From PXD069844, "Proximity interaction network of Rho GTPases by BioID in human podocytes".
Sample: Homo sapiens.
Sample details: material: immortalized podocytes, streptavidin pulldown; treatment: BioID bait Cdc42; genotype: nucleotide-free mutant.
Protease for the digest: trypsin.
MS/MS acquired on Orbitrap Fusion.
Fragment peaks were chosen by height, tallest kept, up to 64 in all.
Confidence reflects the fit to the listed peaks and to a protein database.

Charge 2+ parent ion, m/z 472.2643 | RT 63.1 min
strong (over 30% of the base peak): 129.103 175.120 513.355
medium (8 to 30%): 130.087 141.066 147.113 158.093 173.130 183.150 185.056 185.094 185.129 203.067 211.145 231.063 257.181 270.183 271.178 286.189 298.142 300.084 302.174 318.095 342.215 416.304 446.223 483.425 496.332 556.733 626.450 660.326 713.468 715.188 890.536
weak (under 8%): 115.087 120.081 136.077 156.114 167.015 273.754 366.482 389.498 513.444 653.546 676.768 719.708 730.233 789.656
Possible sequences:
#1 DDSLPIKR (confidence 99%)
Formula: C40H70N12O14; Theoretical neutral mass: 942.5134 Da; Observed mass: 942.514 Da
Marked peaks:
  513.355 y4
  175.120 y1
  257.181 y4^2
  231.063 b2
  300.084 b3-18
  318.095 b3
  713.468 y6
  183.150 internal-LP-28
  158.093 y1-17
  286.189 y2-17
  496.332 y4-17
  203.067 a2
  211.145 internal-LP
  416.304 y3